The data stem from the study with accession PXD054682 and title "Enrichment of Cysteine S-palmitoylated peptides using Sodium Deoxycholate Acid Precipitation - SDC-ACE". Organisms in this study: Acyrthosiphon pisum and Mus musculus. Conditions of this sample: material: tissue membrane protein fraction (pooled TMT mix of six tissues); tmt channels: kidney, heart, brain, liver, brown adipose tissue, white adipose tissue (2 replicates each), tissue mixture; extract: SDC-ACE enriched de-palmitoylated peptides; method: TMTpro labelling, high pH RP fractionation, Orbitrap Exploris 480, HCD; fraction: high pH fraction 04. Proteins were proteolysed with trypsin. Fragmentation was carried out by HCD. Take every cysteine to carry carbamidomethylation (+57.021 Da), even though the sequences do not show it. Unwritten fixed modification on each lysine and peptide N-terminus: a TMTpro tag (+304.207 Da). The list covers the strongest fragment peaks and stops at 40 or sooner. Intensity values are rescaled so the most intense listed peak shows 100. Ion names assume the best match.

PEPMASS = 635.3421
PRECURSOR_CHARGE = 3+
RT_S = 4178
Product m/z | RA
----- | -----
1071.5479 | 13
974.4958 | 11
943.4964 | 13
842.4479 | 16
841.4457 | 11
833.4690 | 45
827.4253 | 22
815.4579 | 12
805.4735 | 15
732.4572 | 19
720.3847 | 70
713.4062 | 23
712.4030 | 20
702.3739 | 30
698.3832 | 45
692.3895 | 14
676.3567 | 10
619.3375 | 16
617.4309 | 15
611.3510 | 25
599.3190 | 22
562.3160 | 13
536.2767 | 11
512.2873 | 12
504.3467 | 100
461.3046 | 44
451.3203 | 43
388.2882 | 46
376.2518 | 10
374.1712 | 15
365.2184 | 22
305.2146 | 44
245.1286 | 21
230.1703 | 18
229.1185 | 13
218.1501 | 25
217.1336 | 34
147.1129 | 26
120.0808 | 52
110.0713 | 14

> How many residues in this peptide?
The peptide has 12 residues.

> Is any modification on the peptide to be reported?
No reportable modification.

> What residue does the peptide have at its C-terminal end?
Residue: lysine (K).

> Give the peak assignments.
120.0808  Imm-F
217.1336  int. PF-CO
245.1286  int. PF
305.2146  tag ion
374.1712  int. PFE
376.2518  b1
451.3203  y1
536.2767  y6++
562.3160  b3
611.3510  y2
619.3375  b4
692.3895  a5
698.3832  y3
702.3739  b5-H2O
720.3847  b5
805.4735  a6
815.4579  b6-H2O
827.4253  y4
833.4690  b6
974.4958  y5
1071.5479  y6

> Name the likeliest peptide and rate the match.
AGEGTLPFESCK (99%)

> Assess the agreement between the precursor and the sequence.
The m/z calculates to 635.3408, so the error is +2.0 ppm.

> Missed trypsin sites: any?
Count: 0.

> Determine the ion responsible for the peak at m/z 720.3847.
The ion b5 accounts for m/z 720.3847: the first 5 residues (AGEGT), charge 1+.